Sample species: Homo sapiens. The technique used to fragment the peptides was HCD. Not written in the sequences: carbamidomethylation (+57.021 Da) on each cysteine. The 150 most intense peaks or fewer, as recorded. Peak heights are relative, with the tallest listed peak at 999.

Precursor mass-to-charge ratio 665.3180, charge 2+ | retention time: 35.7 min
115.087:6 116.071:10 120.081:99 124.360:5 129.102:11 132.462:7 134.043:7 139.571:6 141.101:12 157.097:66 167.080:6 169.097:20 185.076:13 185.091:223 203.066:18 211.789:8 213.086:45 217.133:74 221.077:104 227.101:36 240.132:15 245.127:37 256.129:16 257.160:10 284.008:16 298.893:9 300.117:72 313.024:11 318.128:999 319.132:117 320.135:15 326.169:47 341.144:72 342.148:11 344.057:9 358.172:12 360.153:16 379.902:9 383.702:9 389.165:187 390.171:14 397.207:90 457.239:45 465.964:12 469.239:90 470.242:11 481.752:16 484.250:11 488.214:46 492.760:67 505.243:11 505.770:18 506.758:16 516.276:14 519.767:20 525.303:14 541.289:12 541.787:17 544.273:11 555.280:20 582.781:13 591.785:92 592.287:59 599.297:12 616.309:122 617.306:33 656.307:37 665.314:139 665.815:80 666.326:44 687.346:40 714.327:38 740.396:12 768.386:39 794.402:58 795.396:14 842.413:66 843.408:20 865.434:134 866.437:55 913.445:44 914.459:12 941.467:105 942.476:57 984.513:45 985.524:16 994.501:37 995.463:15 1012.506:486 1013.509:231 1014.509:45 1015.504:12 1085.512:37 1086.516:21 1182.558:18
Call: FPDQKPEVAPSD [99%]
Mass error: -2.6 ppm
Intensity explained: 82%
From protein: Rabphilin-3A (RPH3A, Q9Y2J0)
Protein positions: 310-321
Neutral mass: 1328.621 Da
Order not fixed by the main ion series: P6-E7
Peaks accounted for: 318.128 (y3) | 1012.506 (b9) | 1013.509 (b9+i) | 185.091 (internal PS) | 389.165 (y4) | 665.314 (prec^2) | 616.309 (b5) | 319.132 (y3+i) | 941.467 (b8) | 221.077 (y2) | 120.081 (immonium F) | 591.785 (y11^2) | 397.207 (internal PEVA) | 469.239 (internal PDQK) | 665.815 (prec^2+i) | 217.133 (a2) | 300.117 (y3-H2O) | 341.144 (internal PDQ) | 842.413 (b7) | 157.097 (internal PS-CO) | 592.287 (y11^2+i) | 942.476 (b8+i) | 326.169 (internal PEV) | 488.214 (b4) | 984.513 (a9) | 213.086 (internal PD) | 1014.509 (b9+2i) | 714.327 (y7) | 656.307 (prec-H2O^2) | 245.127 (b2) | 994.501 (b9-H2O) | 1085.512 (y10) | 227.101 (internal PE) | 1086.516 (y10+i) | 555.280 (b10^2) | 169.097 (internal AP) | 203.066 (y2-H2O) | 1182.558 (y11) | 506.758 (b9^2) | 985.524 (a9+i) | 256.129 (internal APS) | 360.153 (b3) | 320.135 (y3+2i) | 995.463 (b9-NH3) | 390.171 (y4+i) | 582.781 (y11-H2O^2) | 141.101 (internal AP-CO) | 1015.504 (b9+3i) | 470.242 (internal PDQK+i) | 342.148 (internal PDQ+i) | 257.160 (internal QK) | 134.043 (y1) | 167.080 (internal PS-H2O)